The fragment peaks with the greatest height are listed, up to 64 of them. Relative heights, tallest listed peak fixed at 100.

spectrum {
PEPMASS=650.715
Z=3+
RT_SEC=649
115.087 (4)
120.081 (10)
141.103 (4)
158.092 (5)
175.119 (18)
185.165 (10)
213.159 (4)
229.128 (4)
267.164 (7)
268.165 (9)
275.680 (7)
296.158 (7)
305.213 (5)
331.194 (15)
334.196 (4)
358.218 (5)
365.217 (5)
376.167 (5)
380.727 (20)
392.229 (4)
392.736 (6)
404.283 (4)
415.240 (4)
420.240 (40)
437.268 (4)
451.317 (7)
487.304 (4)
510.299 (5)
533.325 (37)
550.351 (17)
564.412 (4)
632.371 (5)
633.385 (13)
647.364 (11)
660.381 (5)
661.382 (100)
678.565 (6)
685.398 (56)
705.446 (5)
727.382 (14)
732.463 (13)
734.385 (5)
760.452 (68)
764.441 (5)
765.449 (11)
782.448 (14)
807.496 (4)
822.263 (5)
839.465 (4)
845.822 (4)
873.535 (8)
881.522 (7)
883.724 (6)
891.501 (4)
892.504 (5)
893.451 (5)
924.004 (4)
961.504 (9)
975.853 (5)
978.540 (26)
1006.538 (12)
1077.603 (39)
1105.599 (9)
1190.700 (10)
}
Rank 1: [TMTpro]-DIQVIVN[Ammonia-loss]VPPTIQAR
Assignment confidence: 0.75
Alternatives: none
Precursor neutral mass: 1949.123 Da
Marked peaks:
- y(1) +R, 175.12
- y(6), 685.40
- y(7) +P, 782.45
- y(8) +V, 881.52
- y(9) +N[Ammonia-loss], 978.54
- y(10) +V, 1077.60
- b(1) +[TMTpro]-D, 420.24
- b(2) +I, 533.33
- b(3) +Q, 661.38
- b(4) +V, 760.45
- b(5) +I, 873.54
- y(1)-NH3, 158.09
- y(2)-NH3, 229.13
- y(6)-H2O^2, 334.20
- y(7)-H2O, 764.44
- y(9)-NH3, 961.50
- a(3), 633.39
- int VI-CO, 185.17
- int VI, 213.16
- int VN[Ammonia-loss]V, 296.16
- intact tag, 305.21

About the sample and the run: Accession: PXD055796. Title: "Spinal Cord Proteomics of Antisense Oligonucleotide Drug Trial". Source species: Homo sapiens. The proteins underwent trypsin digestion. Acquired on Orbitrap Astral with HCD.